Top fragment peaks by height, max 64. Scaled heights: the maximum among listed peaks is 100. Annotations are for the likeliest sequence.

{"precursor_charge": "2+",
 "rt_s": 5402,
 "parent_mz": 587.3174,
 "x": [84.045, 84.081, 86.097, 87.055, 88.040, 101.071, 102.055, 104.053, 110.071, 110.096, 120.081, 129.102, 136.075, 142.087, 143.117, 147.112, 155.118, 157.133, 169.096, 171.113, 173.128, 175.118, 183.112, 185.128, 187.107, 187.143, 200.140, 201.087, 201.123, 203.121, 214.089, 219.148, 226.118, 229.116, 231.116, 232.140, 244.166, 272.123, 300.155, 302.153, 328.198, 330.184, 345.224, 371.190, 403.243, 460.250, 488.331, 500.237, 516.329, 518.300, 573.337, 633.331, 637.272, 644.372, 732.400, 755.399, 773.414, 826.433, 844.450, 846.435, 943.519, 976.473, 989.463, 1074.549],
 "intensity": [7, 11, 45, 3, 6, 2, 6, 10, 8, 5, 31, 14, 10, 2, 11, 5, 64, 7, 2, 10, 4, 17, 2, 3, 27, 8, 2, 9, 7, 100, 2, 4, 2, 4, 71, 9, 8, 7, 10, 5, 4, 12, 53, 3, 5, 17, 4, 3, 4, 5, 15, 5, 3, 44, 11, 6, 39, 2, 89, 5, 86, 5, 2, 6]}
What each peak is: y1 +R (175.118), y2 +G (232.140), y3 +I (345.224), y4 +D (460.250), y5 +L (573.337), y6 +A (644.372), y7 +E (773.414), y8 +A (844.450), y9 +V (943.519), y10 +M (1074.549), b2 +VM (231.116), b3 +V (330.184), y3-NH3 (328.198), y7-H2O (755.399), y8-H2O (826.433), a2 (203.121), int(VA-CO) (143.117), int(AL-CO) (157.133), int(VA) (171.113), int(AL) (185.128), int(AE) (201.087), int(LD-CO) (201.123), int(LD) (229.116), int(AEA) (272.123), int(VAE) (300.155), int(MVA) (302.153), int(VAEA) (371.190), E-H2O immonium (84.045), L/I immonium (86.097), D immonium (88.040), E immonium (102.055), M immonium (104.053)
Top hit: VMVAEALDIGR - high
Mods: none | Elemental formula: C50H88N14O16S | Monoisotopic mass: 1172.6223 Da | Error: -1.8 ppm | Cleavages seen: 10 of 10 | From protein: Succinate--CoA ligase [GDP-forming] subunit beta, mitochondrial (MEDL_56265, A0A8S3UPA7) | Measured neutral mass: 1172.620 Da | Order not fixed by the main ion series: none

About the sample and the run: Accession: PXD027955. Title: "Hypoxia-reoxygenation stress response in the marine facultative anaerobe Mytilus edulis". Organism of origin: Mytilus edulis. Sample details: material: digestive gland mitochondria; extract: phosphoprotein enrichment; treatment: hypoxia-reoxygenation (10 min anoxia, 15 min reoxygenation). Cleavage enzyme: trypsin. Run on Q Exactive.